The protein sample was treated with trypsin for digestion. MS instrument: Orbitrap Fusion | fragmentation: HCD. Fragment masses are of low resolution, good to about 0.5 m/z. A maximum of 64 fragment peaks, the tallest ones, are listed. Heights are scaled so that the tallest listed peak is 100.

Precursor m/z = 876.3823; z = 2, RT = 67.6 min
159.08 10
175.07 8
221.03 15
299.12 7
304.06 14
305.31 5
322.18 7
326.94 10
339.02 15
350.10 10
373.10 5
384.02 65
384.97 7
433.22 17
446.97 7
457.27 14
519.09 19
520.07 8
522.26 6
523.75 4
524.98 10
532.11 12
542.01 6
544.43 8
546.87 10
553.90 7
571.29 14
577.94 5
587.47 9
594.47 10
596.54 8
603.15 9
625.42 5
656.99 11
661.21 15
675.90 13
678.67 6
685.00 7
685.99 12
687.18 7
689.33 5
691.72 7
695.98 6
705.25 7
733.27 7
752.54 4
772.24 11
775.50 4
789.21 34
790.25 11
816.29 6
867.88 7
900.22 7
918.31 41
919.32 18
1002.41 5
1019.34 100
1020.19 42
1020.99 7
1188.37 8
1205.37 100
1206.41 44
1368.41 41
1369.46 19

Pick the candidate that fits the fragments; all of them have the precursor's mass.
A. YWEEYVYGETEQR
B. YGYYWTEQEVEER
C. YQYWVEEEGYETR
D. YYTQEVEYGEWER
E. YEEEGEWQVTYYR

Candidate B, YGYYWTEQEVEER. The matched b and y ions number 2 for A, 16 for B, 2 for C, 5 for D and 1 for E.

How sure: 0.99
Fragment annotation:
159.08 immonium W
175.07 y1
221.03 b2
304.06 y2
384.02 b3
384.97 b3+i
433.22 y3
519.09 a4
532.11 y4
603.15 y9^2
661.21 y5
675.90 y10-18^2
705.25 a5
733.27 b5
772.24 y6-17
789.21 y6
790.25 y6+i
816.29 b6-18
900.22 y7-18
918.31 y7
919.32 y7+i
1002.41 y8-17
1019.34 y8
1020.19 y8+i
1188.37 y9-17
1205.37 y9
1206.41 y9+i
1368.41 y10
1369.46 y10+i